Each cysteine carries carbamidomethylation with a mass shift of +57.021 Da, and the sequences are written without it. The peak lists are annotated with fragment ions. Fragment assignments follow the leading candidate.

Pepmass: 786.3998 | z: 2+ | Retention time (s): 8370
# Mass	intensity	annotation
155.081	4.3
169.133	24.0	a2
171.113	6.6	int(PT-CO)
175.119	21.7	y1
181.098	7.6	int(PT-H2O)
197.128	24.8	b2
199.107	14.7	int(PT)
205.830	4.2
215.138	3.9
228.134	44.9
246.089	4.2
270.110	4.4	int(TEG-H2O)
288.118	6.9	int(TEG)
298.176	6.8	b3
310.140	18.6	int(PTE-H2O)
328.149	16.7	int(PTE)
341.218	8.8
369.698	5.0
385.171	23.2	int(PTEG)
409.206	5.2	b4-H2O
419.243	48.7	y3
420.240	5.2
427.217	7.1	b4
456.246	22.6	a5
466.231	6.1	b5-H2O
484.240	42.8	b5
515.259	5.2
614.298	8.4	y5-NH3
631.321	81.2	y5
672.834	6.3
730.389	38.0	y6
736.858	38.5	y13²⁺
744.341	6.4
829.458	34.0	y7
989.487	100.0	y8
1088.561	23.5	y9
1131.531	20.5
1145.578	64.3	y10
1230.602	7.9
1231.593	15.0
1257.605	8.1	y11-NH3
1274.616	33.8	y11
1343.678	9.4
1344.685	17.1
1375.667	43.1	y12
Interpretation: VPTEGVCVVPDMLR 0.99
Mods: only the fixed ones
Molecular formula: C67H114N18O21S2
Monoisotopic mass: 1570.7847 Da
Mass error: +0.2 ppm
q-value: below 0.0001
Organism: Pseudomonas aeruginosa
Measured neutral mass: 1570.785 Da
Order not fixed by the main ion series: P10-D11, M12-L13

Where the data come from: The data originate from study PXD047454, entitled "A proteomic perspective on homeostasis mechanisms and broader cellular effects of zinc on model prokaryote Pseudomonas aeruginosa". Organism of origin: Pseudomonas aeruginosa PAO1. Digestion was done with trypsin. The peptides were measured on Q Exactive.